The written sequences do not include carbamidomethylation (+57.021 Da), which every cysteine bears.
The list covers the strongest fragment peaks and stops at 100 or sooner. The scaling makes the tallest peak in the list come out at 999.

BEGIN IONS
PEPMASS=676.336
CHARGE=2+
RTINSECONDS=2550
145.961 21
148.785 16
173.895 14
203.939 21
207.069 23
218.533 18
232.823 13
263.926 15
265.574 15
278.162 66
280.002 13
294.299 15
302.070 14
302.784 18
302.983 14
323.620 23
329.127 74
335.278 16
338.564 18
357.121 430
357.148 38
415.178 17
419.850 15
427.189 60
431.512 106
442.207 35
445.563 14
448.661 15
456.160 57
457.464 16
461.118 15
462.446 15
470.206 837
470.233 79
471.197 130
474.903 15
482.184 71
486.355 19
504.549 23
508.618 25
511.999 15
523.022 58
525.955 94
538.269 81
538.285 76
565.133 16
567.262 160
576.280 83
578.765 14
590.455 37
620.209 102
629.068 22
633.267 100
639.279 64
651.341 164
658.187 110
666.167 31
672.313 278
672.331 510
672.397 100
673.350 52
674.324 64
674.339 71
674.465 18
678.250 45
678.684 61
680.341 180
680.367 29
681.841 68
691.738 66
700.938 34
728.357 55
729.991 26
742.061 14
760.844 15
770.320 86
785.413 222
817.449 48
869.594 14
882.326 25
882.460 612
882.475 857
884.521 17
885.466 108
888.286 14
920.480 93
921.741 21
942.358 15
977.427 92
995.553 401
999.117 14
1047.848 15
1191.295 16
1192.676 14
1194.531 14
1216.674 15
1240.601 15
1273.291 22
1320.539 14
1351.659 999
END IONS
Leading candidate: IY(ph)IPLPEEAAR
Reliability: fairly high, 90%
Elemental formula: C59H95N14O20P | Calculated monoisotopic mass: 1350.6585 Da | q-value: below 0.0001 | Protein match: Vacuolar protein sorting-associated protein 4A (VPS4A, Q9UN37) | Protein positions: 289-299 | Measured neutral mass: 1350.657 Da
Fragment assignments: y6 672.331 | y7 785.413 | y8 882.475 | y9 995.553 | b2 357.121 | b3 470.206 | b4 567.262 | b5 680.341 | a2 329.127 | a3 442.207 | p 1351.659

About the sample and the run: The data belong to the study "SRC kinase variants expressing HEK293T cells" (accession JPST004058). Material from Homo sapiens was analysed. HEK293T cells expressing GFP-fused SRC kinase domain variants were compared with GFP-only control cells. Phosphopeptides were enriched and analysed by phosphoproteomics to study the effects of the variants. Conditions of this sample: strain: HEK293T; material: cell lysate; extract: TiO2 phosphopeptide enrichment. The digesting enzyme was trypsin.